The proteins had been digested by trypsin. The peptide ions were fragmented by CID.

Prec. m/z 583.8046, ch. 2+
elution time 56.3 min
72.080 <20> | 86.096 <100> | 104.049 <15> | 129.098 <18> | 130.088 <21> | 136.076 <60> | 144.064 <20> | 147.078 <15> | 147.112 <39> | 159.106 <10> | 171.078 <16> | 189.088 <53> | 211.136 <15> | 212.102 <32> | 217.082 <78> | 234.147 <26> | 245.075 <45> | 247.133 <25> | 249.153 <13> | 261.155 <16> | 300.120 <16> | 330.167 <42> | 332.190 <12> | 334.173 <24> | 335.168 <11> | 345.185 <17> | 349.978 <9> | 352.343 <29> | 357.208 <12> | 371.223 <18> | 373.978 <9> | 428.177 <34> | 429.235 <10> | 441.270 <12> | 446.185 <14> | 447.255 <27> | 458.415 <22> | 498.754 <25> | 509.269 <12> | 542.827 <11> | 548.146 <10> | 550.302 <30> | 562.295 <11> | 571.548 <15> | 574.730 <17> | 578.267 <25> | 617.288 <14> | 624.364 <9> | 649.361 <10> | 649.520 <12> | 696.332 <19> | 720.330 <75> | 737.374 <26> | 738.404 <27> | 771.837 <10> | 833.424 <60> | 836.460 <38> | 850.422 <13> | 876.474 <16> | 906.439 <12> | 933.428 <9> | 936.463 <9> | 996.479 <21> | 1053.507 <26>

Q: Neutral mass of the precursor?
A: The expression (m/z − 1.00728) × 2 evaluates to 1165.595 Da.

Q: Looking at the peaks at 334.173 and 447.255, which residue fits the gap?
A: The gap comes to 113.082. The residue that fits is leucine or isoleucine (L/I), residue mass 113.084.

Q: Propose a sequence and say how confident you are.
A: LGYIDELESK
Confidence: strong

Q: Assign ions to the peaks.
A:
147.11: y1
234.15: y2
720.33: y6
833.42: y7
996.48: y8
498.75: y8++
1053.51: y9
334.17: b3
447.26: b4
562.30: b5
130.09: y1-NH3
330.17: int. LES
86.10: imm L/I
136.08: imm Y

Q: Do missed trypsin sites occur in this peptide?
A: None present.

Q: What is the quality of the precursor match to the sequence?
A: Compared with the calculated m/z (583.8006), the error amounts to +6.8 ppm.

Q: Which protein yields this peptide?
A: DUF354 domain-containing protein (HFX_2147, I3R6H6), residues 274 to 283.

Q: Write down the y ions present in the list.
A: y1, y2, y6, y7, y8 and y9.